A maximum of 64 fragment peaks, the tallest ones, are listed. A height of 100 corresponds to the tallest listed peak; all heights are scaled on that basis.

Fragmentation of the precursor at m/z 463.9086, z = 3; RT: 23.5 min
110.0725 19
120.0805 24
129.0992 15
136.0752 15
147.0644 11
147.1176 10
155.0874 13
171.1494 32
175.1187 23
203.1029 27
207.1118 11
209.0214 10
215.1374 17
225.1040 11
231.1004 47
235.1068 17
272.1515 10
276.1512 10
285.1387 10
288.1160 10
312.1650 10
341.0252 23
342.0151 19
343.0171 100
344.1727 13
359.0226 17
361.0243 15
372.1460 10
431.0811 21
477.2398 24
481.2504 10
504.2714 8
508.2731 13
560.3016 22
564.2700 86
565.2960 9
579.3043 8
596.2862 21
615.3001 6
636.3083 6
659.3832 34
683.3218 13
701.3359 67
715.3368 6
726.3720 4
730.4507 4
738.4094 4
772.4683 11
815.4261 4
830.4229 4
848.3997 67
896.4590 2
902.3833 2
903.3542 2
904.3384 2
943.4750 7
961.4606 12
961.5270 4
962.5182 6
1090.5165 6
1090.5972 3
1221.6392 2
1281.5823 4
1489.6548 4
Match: VVTELFHSSSGAR, 99%
Modified residues: none
Theoretical neutral mass: 1388.7048 Da
Mass error: -0.6 ppm
Bonds covered: 8 of 12
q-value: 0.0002
From protein: Integrin subunit alpha M (ITGAM, A0A5F9C476)
Protein positions: 338-350
Precursor neutral mass: 1388.704 Da
Order not shown by the fragments: S9-A12
Fragment ions:
y6 564.2700
y8 848.3997
y7 701.3359
a2 171.1494
immonium F 120.0805
y5 477.2398
y1 175.1187
y11++ 596.2862
immonium H 110.0725
y7-H2O 683.3218
y9++ 481.2504
y9-H2O 943.4750
y10 1090.5165

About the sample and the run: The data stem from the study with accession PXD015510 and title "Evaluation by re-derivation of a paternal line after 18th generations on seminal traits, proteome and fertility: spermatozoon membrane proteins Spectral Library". The sample originates from Oryctolagus cuniculus cuniculus. Experimental condition: strain: paternal line R; material: spermatozoa. The digest was prepared with trypsin. Acquired on TripleTOF 5600.